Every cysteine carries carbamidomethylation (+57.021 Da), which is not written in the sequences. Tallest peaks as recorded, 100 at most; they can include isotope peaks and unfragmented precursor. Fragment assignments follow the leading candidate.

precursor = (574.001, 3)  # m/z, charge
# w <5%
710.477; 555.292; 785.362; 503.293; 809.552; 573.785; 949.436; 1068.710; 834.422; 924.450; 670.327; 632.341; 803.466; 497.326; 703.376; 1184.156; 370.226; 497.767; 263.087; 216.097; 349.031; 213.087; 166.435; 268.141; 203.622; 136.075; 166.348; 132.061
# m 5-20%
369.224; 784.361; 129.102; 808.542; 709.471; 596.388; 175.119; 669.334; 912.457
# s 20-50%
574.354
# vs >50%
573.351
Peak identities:
175.119 y1
369.224 y3
555.292 y5
669.334 y6
784.361 y7
912.457 y8
497.326 b4
596.388 b5
709.471 b6
808.542 b7
268.141 b2-NH3
370.226 y3 iso1
710.477 b6 iso1
785.362 y7 iso1
809.552 b7 iso1
Rank 1: QRLVVLVKDNGEPPR (confidence 99%)
Molecular formula: C75H130N24O22
Share of listed intensity explained: 37%

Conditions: The sample comes from Homo sapiens. Proteolysis: trypsin. The data were collected using HCD fragmentation.